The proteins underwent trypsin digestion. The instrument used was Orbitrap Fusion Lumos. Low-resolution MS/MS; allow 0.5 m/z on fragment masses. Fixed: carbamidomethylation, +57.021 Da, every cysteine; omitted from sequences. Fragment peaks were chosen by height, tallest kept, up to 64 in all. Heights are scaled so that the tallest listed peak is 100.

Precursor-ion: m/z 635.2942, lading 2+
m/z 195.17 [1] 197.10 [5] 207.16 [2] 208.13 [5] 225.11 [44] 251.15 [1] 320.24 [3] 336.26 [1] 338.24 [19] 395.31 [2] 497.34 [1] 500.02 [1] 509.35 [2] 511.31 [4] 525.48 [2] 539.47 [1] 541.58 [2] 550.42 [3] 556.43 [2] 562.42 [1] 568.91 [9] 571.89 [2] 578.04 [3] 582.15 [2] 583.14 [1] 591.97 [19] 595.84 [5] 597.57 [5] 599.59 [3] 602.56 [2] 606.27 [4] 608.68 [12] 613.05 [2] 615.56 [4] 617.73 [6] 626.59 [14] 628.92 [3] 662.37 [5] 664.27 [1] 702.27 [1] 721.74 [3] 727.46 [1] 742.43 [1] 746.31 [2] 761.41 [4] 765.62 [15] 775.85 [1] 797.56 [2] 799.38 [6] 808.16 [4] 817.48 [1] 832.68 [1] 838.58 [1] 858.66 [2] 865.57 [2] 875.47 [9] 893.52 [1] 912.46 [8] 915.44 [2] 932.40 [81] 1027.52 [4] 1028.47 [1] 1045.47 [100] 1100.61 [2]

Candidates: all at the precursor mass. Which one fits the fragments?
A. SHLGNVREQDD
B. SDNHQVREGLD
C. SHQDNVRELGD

Answer: A
Matches (b and y ions) = 14 for A, 3 for B and 5 for C.

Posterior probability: 0.99
Annotation: 197.10 a(2)+ | 208.13 b(2)-NH3+ | 225.11 b(2)+ | 320.24 b(3)-H2O+ | 338.24 b(3)+ | 509.35 b(5)+ | 568.91 b(10)++ | 591.97 y(10)++ | 626.59 parent-H2O++ | 662.37 y(5)+ | 761.41 y(6)+ | 865.57 a(8)+ | 875.47 y(7)+ | 893.52 b(8)+ | 915.44 y(8)-NH3+ | 932.40 y(8)+ | 1027.52 y(9)-H2O+ | 1045.47 y(9)+